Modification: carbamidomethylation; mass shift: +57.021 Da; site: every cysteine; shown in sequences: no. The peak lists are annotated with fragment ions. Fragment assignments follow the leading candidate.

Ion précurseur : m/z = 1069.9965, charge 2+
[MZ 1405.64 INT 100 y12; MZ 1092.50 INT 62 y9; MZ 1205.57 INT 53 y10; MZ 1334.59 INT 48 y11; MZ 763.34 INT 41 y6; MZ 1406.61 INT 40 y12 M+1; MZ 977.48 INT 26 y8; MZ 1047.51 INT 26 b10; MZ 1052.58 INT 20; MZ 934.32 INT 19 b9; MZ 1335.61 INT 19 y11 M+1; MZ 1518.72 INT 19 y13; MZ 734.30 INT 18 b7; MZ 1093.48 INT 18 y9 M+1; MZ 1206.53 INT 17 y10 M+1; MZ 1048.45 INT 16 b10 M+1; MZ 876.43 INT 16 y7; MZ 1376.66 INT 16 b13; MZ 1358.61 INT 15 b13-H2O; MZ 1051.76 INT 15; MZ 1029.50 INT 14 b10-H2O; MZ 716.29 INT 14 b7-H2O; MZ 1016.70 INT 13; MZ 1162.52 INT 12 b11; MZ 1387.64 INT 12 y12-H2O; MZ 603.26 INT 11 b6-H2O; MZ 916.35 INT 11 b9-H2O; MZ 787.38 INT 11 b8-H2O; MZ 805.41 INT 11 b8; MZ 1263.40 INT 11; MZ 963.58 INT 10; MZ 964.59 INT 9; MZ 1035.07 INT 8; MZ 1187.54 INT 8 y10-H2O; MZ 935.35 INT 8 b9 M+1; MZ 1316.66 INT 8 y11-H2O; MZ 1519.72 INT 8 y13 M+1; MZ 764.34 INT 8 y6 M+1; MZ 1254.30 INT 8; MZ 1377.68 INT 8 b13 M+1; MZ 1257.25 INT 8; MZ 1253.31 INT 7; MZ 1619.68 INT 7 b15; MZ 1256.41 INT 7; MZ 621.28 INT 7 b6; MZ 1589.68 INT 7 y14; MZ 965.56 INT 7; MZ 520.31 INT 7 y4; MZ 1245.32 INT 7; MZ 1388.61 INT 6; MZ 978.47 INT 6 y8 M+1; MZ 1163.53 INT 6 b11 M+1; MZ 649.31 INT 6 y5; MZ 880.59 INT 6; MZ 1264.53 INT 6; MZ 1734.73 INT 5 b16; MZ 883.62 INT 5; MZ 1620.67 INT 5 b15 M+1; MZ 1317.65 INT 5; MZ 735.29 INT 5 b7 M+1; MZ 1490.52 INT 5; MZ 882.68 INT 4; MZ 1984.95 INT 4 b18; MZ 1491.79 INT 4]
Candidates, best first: {"TAFDDAIAELDTLNEDSYK(+8)": "99%"}
Calculated mass: 2137.9783 Da; Matched intensity: 82%; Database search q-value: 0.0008; Protein: 14-3-3 protein gamma (YWHAG, P61981); Protein positions: 199-217; Organism: Homo sapiens; Neutral mass: 2137.978 Da; Residues whose order the peaks leave open: T1-D5, S17-Y18

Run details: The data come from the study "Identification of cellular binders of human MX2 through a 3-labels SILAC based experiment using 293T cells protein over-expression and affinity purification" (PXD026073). The biological material was derived from Homo sapiens. Sample details: strain: 293T; material: cell lysate; extract: streptavidin affinity purification. Proteins were proteolysed with trypsin. Tandem mass spectra were obtained on LTQ Orbitrap Velos. Low-resolution MS/MS; allow 0.5 m/z on fragment masses.